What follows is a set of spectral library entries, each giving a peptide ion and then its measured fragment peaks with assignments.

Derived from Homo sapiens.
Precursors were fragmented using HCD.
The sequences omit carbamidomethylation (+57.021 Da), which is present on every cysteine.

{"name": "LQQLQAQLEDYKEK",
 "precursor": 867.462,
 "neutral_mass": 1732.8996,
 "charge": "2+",
 "ms2": [[117.1025,46],[120.5657,41],[129.1028,144,"y1-H2O"],[131.1187,290],[138.9194,46],[147.1134,52,"y1"],[183.2335,41],[197.1282,54],[201.1064,53],[203.8160,56],[210.9194,44],[214.1568,119,"a2"],[225.1250,261,"b2-NH3"],[228.1365,131],[235.6820,50],[240.1371,79],[242.1509,999,"b2"],[257.1238,106,"internal QQ"],[258.1464,88,"y2-H2O"],[268.1298,52],[276.1559,83,"y2"],[276.3951,63],[285.1269,64],[285.1549,175],[335.8150,63],[344.1999,72],[353.1834,379,"b3-NH3"],[370.2100,876,"b3"],[406.3615,59],[430.0278,61],[483.2922,147,"b4"],[495.7717,70],[567.3173,361,"y4"],[590.6856,75],[682.3560,77],[723.0447,70],[737.8756,85,"y12-H2O++"],[738.3807,362,"y12-NH3++"],[746.8867,109,"y12++"],[747.3912,233],[794.8967,75],[802.4109,94,"y13-NH3++"],[811.3891,298,"y6"],[859.4070,113],[924.4711,245,"y7"],[973.0102,90],[973.5207,341],[1035.5199,98,"y8-NH3"],[1052.5370,124,"y8"],[1101.5785,220],[1123.5680,757,"y9"],[1186.6243,119],[1234.6010,281,"y10-NH3"],[1251.6213,352,"y10"],[1252.6078,144],[1364.6987,305,"y11"],[1365.7240,239],[1475.7411,89,"y12-NH3"],[1476.7576,97],[1492.7760,102,"y12"],[1493.7734,255]]}
Match probability: 0.99